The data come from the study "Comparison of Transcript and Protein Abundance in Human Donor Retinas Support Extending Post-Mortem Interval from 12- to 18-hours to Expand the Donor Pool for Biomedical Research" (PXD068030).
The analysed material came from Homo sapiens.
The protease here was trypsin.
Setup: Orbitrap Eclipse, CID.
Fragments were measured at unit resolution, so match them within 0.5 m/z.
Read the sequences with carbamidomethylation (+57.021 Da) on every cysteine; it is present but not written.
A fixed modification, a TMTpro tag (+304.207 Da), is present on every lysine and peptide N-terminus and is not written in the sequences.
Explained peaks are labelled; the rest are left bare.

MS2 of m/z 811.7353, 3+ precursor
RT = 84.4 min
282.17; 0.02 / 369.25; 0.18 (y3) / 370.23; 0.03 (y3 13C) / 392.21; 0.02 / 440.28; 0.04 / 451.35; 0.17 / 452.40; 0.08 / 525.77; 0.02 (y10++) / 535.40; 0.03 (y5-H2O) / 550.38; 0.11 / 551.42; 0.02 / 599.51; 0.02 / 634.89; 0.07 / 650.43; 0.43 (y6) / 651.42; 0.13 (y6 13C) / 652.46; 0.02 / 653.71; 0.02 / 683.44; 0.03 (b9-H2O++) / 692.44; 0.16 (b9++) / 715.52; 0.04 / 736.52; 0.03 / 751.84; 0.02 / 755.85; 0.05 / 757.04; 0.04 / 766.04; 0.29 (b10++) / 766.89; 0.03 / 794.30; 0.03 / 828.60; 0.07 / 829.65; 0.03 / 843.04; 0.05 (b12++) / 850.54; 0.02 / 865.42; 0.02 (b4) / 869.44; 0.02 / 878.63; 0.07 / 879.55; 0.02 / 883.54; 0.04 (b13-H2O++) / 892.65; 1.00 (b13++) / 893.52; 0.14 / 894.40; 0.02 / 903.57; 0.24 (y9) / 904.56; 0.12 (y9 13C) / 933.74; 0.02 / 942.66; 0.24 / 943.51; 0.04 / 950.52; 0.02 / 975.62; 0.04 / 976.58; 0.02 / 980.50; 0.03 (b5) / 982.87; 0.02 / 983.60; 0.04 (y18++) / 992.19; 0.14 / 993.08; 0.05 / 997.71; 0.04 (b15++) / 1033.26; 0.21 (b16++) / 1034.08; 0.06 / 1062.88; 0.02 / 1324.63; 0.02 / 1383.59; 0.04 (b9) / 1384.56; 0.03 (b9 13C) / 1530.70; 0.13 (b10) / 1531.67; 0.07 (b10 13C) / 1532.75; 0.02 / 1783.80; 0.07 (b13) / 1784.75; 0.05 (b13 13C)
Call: YFSYDCGADFPGVPLAPPR (high)
PTMs: only the fixed ones
Calculated mass: 2432.1796 Da
Mass error: +1.9 ppm
Bond coverage: 9 of 18
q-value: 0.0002
Source protein: Laminin subunit beta-2 (LAMB2, P55268)
Organism: Homo sapiens
Residues whose order the peaks leave open: F2-Y4, C6-D9, P11-G12, P14-L15, P17-R19